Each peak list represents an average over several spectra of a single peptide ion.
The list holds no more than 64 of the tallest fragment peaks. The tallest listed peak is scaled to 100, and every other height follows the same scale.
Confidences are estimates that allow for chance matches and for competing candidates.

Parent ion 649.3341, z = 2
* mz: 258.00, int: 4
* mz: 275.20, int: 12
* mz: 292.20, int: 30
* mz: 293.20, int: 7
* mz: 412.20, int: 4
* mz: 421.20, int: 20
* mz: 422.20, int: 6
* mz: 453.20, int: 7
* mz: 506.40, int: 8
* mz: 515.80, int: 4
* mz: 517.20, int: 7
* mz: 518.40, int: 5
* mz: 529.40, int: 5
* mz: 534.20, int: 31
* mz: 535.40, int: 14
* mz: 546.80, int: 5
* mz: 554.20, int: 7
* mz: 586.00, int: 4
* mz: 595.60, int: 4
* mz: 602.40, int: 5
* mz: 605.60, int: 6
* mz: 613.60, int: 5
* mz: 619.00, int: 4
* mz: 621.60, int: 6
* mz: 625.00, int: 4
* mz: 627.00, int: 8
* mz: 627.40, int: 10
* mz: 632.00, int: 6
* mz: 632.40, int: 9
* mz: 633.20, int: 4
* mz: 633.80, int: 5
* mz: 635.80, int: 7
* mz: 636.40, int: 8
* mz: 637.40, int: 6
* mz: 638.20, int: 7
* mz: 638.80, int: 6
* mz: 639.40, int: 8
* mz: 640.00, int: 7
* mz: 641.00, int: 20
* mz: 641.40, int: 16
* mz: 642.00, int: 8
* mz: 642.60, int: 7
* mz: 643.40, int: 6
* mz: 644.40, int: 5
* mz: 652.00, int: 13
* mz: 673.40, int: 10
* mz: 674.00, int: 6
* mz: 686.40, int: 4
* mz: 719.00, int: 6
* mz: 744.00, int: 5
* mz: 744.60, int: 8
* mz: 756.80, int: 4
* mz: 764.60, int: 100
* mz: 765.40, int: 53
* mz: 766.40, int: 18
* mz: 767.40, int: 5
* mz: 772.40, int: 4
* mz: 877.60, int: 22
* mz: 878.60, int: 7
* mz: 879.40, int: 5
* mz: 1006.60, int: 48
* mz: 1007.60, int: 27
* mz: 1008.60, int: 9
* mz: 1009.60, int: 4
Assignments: y3 +FMR (453.20); y6 +PLT (764.60); y7 +I (877.60); y8 +E (1006.60); b2 +YQ (292.20); b3 +E (421.20); b4 +I (534.20); b6 +PL (744.60); b2-NH3 (275.20); b4-NH3 (517.20); a4 (506.40); b3 iso1 (422.20); y6 iso1 (765.40); y7 iso1 (878.60); y8 iso1 (1007.60)
Top hit: YQEIPLTFMR
ID confidence: secure, 99%
Other possibilities: none
Modified residues: none
Molecular formula: C60H92N14O16S

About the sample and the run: Derived from Danio rerio. The experiment used CID for fragmentation. The fragment scans are low resolution (about ±0.5 m/z).